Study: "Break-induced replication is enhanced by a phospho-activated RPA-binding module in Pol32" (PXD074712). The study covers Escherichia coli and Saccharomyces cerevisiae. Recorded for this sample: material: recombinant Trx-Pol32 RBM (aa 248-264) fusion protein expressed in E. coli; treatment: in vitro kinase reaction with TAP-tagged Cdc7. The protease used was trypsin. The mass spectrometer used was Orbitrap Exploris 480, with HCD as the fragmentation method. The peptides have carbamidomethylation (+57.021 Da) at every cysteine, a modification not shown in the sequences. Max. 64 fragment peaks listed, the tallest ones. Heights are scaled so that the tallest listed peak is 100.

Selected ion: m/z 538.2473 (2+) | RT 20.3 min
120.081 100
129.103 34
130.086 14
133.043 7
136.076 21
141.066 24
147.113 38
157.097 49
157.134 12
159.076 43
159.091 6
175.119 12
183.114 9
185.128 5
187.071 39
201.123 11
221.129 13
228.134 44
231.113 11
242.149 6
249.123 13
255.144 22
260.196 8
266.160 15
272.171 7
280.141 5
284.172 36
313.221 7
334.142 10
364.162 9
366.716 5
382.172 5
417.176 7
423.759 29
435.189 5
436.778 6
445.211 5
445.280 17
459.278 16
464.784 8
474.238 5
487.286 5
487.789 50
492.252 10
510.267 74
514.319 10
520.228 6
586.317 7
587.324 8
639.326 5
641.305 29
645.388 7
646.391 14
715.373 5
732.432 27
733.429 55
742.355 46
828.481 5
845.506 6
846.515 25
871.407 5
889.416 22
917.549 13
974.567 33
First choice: GEFTMPEHK
Estimated confidence: 0.99
Lower-ranked matches: nothing close
Theoretical neutral mass: 1074.4804 Da | Precursor error: -0.4 ppm | Matched intensity: 48% | Cleavages seen: 6 of 8 | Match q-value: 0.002 | From protein: Right origin-binding protein (rob, P0ACI1) | Location: 121-129 | Taxon: Escherichia coli | Precursor neutral mass: 1074.480 Da | Peptide ends: one end was not made by the enzyme
Peak assignments: 147.113 [y1] | 284.172 [y2] | 510.267 [y4] | 641.305 [y5] | 742.355 [y6] | 889.416 [y7] | 445.211 [y7++] | 187.071 [b2] | 334.142 [b3] | 435.189 [b4] | 129.103 [y1-H2O] | 130.086 [y1-NH3] | 266.160 [y2-H2O] | 492.252 [y4-H2O] | 871.407 [y7-H2O] | 417.176 [b4-H2O] | 159.076 [a2] | 221.129 [int(FT-CO)] | 231.113 [int(FT-H2O)] | 249.123 [int(FT)] | 364.162 [int(PEH)] | 120.081 [immonium F]